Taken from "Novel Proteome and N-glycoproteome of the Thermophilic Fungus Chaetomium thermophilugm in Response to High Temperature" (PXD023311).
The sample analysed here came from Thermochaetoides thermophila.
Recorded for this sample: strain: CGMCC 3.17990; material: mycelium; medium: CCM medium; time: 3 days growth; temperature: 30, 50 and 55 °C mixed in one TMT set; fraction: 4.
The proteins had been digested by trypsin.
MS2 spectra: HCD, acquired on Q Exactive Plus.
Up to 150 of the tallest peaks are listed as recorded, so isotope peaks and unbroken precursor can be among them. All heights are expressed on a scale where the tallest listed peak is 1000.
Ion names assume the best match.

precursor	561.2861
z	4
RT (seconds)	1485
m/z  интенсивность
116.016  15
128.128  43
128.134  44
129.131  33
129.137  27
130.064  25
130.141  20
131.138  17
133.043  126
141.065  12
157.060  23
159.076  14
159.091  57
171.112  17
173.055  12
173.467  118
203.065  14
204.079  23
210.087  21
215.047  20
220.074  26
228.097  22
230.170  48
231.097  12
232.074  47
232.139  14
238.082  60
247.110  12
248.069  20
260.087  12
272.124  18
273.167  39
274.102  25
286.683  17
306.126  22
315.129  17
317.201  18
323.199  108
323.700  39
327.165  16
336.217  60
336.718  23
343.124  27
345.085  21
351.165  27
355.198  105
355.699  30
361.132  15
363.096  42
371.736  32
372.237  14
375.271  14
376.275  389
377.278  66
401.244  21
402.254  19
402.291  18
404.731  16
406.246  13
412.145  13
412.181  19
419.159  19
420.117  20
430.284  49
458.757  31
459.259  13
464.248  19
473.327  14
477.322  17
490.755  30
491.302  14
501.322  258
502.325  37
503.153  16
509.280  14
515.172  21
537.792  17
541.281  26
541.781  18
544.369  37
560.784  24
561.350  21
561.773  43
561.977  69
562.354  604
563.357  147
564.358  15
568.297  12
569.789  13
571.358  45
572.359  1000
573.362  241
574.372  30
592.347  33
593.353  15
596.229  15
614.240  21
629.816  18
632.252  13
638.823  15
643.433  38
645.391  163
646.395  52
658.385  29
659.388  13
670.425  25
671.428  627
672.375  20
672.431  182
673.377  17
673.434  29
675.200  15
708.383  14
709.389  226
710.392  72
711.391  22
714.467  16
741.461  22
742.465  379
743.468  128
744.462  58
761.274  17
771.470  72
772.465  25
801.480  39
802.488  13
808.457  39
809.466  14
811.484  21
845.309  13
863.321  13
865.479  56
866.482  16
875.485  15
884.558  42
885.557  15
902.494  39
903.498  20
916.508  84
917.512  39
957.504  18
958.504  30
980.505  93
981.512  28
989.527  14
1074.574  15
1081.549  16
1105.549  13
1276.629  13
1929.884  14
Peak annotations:
y1 +K[TMT6plex]	376.275
y3 +M[Oxidation]W	709.389
y3++	355.198
y4 +V	808.457
y4++	404.731
y5 +G	865.479
y6 +N[Deamidated]	980.505
y6++	490.755
y7 +T	1081.549
y7++	541.281
y8++ +G	569.789
b1 +[TMT6plex]-S	317.201
b2 +L	430.284
b3 +A	501.322
b4 +A	572.359
b5 +V	671.428
b6 +A	742.465
b7 +C[Carbamidomethyl]	902.494
b8 +S	989.527
y2-NH3++	273.167
y3-CH4SO	645.391
y3-CH4SO++	323.199
y4-CH4SO	744.462
y5-CH4SO	801.480
y6-CH4SO	916.508
y6-CH4SO++	458.757
y7-CH4SO++	509.280
y8-CH4SO	1074.574
y8-CH4SO++	537.792
y10-CH4SO	1276.629
a2	402.291
a3	473.327
a5	643.433
a6	714.467
int GT-H2O	141.065
int GT	159.076
int AV	171.112
int DG	173.055
int SD	203.065
int AC[Carbamidomethyl]-CO	204.079
int C[Carbamidomethyl]S-CO	220.074
int AC[Carbamidomethyl]	232.074
int VM[Oxidation]	247.110
int C[Carbamidomethyl]S	248.069
int SDG	260.087
int N[Deamidated]GV	272.124
int DGT	274.102
int C[Carbamidomethyl]SD-H2O	345.085
int SDGT	361.132
int C[Carbamidomethyl]SD	363.096
int N[Deamidated]GVM[Oxidation]	419.159
int C[Carbamidomethyl]SDG	420.117
C(cam) immonium	133.043
W immonium	159.091
intact tag	230.170
reporter ion	128.128
reporter ion	128.134
reporter ion	129.131
reporter ion	129.137
reporter ion	130.141
reporter ion	131.138
y3-CH4SO++ iso1	323.700
y3++ iso1	355.699
y1 iso1	377.278
y6-CH4SO++ iso1	459.259
b3 iso1	502.325
y7++ iso1	541.781
b4 iso1	573.362
y3-CH4SO iso1	646.395
b5 iso1	672.431
b5 iso2	673.434
y3 iso1	710.392
y3 iso2	711.391
b6 iso1	743.468
y5-CH4SO iso1	802.488
y4 iso1	809.466
y5 iso1	866.482
b7 iso1	903.498
y6-CH4SO iso1	917.512
y6 iso1	981.512
Peptide call: [TMT6plex]-SLAAVAC[Carbamidomethyl]SDGTN[Deamidated]GVM[Oxidation]WK[TMT6plex] [0.95]
Mods: a TMT 6/10/11-plex tag on the N-terminus, carbamidomethylation on C7, deamidation on N12, oxidation on M15 and a TMT 6/10/11-plex tag on K17
Elemental formula: C90[13C]8H158N22[15N]2O31S2
Mass error: -1.0 ppm
Bonds covered: 15 of 16
Protein match: Uncharacterized protein (CTHT_0068470, G0SH28)
Position in protein: 33-49
Protein's organism: Chaetomium thermophilum
Measured neutral mass: 2241.115 Da